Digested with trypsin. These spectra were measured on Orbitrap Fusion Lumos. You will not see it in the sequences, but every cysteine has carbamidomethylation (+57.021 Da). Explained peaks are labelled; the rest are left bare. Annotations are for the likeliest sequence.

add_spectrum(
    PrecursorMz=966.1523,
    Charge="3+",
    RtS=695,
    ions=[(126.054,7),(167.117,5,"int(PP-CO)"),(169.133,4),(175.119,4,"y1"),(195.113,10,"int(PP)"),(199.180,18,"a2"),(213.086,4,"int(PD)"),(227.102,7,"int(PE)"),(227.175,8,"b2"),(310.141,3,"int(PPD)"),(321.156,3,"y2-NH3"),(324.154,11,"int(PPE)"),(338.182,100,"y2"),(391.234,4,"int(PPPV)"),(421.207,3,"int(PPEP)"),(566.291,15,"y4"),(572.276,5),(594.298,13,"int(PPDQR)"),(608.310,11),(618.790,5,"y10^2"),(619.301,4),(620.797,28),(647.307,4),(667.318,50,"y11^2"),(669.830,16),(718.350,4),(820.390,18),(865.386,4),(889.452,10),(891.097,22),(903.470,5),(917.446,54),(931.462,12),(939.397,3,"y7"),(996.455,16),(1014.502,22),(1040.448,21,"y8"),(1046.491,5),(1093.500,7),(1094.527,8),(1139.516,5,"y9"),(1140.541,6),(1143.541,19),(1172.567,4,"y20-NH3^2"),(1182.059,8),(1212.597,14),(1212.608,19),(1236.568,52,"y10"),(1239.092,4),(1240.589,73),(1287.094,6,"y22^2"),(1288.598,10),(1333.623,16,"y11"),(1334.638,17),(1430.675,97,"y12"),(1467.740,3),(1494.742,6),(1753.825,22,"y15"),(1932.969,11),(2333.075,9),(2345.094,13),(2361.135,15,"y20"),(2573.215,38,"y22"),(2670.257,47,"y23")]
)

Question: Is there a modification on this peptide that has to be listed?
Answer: No, none.

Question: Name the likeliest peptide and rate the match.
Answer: ILPPDQRPPEPPEPPPVTEEDLDYR
Conf.: 0.99
Lower-ranked matches: none close

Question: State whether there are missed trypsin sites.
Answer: It has none.

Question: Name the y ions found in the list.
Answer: y1, y2, y4, y7, y8, y9, y10, y11, y12, y15, y20, y22 and y23.

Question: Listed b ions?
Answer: b2.